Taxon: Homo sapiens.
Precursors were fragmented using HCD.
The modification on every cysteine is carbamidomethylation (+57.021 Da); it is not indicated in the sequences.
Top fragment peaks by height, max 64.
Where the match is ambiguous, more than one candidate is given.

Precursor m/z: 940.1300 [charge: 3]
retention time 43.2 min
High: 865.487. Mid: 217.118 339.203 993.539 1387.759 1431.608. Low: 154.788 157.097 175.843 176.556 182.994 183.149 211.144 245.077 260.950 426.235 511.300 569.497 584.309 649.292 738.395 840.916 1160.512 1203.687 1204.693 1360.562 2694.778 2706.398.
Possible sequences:
#1 RLLEDSDSEDEAAPSPLQPALRPNPT: 90%
Modifications: none
Formula: C119H192N34O45
Error: -3.5 ppm
Share of listed intensity explained: 81%
Cleavages seen: 8 of 25
Species: Homo sapiens
Measured neutral mass: 2817.368 Da
Residues the ladder does not order: R1-D10, E11-A12, P14-S15, P16-L17, P19-L21, R22-N24, P25-T26
Peak labels: 217.118 [y(2)]; 584.309 [y(5)]; 865.487 [y(8)]; 993.539 [y(9)]; 1203.687 [y(11)]; 1387.759 [y(13)]; 1160.512 [b(10)]; 1360.562 [b(12)]; 1431.608 [b(13)]; 183.149 [int. PL-CO]; 211.144 [int. PL]; 245.077 [int. ED]; 339.203 [int. PLQ]; 1204.693 [y(11) 13C]